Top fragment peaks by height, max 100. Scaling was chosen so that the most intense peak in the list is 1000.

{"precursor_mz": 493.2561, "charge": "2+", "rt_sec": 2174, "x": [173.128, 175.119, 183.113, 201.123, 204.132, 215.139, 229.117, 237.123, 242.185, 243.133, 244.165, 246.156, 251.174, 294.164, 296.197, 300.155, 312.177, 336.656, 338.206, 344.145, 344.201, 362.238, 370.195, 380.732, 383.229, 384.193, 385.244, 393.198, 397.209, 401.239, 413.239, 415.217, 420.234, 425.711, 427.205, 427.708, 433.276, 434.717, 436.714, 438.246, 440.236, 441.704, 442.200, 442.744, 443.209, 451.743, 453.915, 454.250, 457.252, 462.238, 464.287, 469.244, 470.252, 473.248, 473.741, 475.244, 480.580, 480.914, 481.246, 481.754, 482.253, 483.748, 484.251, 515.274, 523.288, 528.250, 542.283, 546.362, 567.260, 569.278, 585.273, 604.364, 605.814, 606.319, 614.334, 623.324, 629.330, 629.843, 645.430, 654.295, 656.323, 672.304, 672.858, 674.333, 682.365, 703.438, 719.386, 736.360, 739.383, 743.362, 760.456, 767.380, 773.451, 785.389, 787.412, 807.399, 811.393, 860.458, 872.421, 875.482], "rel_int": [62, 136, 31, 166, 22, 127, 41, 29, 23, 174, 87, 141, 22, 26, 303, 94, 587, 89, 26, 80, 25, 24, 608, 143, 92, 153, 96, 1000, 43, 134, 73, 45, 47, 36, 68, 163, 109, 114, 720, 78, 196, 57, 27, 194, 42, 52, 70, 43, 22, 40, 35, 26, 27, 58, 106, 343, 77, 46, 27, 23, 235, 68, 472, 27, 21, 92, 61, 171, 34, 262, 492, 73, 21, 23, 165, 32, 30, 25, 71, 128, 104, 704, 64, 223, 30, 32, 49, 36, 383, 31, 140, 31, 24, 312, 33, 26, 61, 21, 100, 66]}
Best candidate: ISLSGTDHR
P(correct): 0.99
Modified residues: none; Matched intensity: 52%; Bond coverage: 8 of 8; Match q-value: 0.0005; Precursor neutral mass: 984.498 Da; Order taken from the database: none
Fragment ions:
m/z 175.119: y1
m/z 312.177: y2
m/z 427.205: y3
m/z 528.250: y4
m/z 585.273: y5
m/z 672.304: y6
m/z 336.656: y6++
m/z 785.389: y7
m/z 393.198: y7++
m/z 872.421: y8
m/z 436.714: y8++
m/z 201.123: b2
m/z 401.239: b4
m/z 674.333: b7
m/z 811.393: b8
m/z 567.260: y5-H2O
m/z 654.295: y6-H2O
m/z 767.380: y7-H2O
m/z 384.193: y7-H2O++
m/z 427.708: y8-H2O++
m/z 183.113: b2-H2O
m/z 296.197: b3-H2O
m/z 383.229: b4-H2O
m/z 656.323: b7-H2O
m/z 173.128: a2
m/z 484.251: precursor-H2O++

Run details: Conditions of this sample: organism: acid mine drainage microbial community; material: biofilm; time: time point 0; setting: laboratory bioreactor, 40 °C, aerobic. Digest: trypsin. Data were collected with CID fragmentation on LTQ Orbitrap Velos.